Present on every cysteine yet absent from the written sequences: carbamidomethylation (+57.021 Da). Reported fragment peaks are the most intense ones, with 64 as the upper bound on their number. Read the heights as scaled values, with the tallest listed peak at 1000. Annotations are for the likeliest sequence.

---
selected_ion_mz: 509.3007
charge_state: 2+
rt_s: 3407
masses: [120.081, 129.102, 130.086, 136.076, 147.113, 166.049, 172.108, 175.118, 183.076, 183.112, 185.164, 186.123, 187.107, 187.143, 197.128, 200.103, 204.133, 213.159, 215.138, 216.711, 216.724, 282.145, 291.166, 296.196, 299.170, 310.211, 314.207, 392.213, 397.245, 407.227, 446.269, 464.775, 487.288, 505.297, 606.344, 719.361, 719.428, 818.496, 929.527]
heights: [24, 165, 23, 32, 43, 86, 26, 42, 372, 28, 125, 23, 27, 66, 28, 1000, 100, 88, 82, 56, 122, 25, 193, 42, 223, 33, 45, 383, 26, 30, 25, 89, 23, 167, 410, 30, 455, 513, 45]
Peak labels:
ion	m/z
y1 +K	147.113
y2 +G	204.133
y3 +S	291.166
y4 +T	392.213
y5 +I	505.297
y6 +T	606.344
y7 +I	719.428
y8 +V	818.496
b2 +AQ	200.103
b3 +V	299.170
y1-H2O	129.102
y1-NH3	130.086
y2-H2O	186.123
y2-NH3	187.107
y5-H2O	487.288
y9-NH3	929.527
y9-H2O^2	464.775
b2-NH3	183.076
b3-NH3	282.145
a2	172.108
int VI-CO	185.164
int IT-CO	187.143
int IT-H2O	197.128
int VI	213.159
int IT	215.138
int VIT-H2O	296.196
int VIT	314.207
Top candidate: AQVITITSGK (99%)
Elemental formula: C44H80N12O15 | Calculated mass: 1016.5866 Da | Precursor error: +0.2 ppm | Matched intensity: 90% | Bond coverage: 8 of 9 | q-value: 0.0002 | Protein match: Septum site-determining protein MinD (minD, B9LA89) | Precursor neutral mass: 1016.587 Da | Order not fixed by the main ion series: A1-Q2

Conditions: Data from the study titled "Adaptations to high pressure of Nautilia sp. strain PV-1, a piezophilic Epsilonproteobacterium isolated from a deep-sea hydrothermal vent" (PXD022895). The biological source of the sample is Nautilia sp. PV-1. Conditions of this sample: strain: PV-1; material: cells; genome: NZ_CP026530. Cleaved with trypsin. Mass spectrometer used: Q Exactive HF.